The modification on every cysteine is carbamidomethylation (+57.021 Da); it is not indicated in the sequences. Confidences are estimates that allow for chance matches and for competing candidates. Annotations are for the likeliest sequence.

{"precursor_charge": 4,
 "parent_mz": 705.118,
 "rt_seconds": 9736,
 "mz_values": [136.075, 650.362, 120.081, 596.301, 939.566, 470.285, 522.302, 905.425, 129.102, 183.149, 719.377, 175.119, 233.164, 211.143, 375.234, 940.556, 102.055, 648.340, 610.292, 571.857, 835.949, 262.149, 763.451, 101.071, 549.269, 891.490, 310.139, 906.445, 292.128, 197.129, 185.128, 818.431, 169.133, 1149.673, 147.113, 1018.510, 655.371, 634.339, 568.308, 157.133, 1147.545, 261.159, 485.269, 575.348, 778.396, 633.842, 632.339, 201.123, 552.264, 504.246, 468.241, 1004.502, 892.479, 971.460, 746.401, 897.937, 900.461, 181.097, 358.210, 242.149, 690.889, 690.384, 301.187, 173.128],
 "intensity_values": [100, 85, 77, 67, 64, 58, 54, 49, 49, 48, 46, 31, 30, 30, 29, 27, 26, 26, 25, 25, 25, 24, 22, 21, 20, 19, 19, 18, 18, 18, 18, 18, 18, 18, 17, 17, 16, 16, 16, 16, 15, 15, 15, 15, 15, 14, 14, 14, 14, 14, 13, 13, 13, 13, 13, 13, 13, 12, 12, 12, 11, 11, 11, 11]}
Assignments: {"136.075": "Y immonium", "650.362": "y5", "120.081": "F immonium", "596.301": "b6", "522.302": "y4", "905.425": "b9", "175.119": "y1", "233.164": "internal FI-CO", "375.234": "y3", "102.055": "E immonium", "835.949": "y13 2+", "262.149": "y2", "763.451": "y6", "101.071": "Q immonium", "310.139": "internal PPD", "292.128": "internal YQ", "197.129": "b2", "169.133": "a2", "1018.510": "b10", "634.339": "y10 2+ iso1", "568.308": "a6", "1147.545": "b11", "261.159": "internal FI", "485.269": "internal QIKD", "633.842": "y10 2+", "632.339": "y5-H2O", "201.123": "internal IS", "552.264": "internal PPDIE", "504.246": "internal IKDM[+15.9949]", "468.241": "b5", "971.460": "b17 2+", "746.401": "y6-NH3", "897.937": "b16 2+", "900.461": "y14 2+", "358.210": "y3-NH3", "242.149": "internal QI", "690.889": "y11 2+ iso1", "690.384": "y11 2+", "173.128": "internal IS-CO"}
Ranking: {"VPVGDQPPDIEYQIKDM[+15.9949]ILQFISR": 0.98}
Elemental formula: C127H201N31O39S
Monoisotopic mass: 2816.4419 Da
Intensity explained: 61%
Protein: Dynamin-2 (DNM2, P50570)
Taxon: Homo sapiens
Precursor neutral mass: 2816.443 Da
Order taken from the database: V1-P2, V3-D5, P7-D9, Y12-Q13, K15-D16

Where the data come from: The biological source of the sample is Homo sapiens. Conditions of this sample: strain: primary erythroid progenitor (CFU-E) cells; material: whole cell lysate; clinical group: healthy donor; treatment: unstimulated, growth factor deprived; method: label-free LC-MS/MS, Q Exactive. enzyme=trypsin. The fragmentation method was HCD.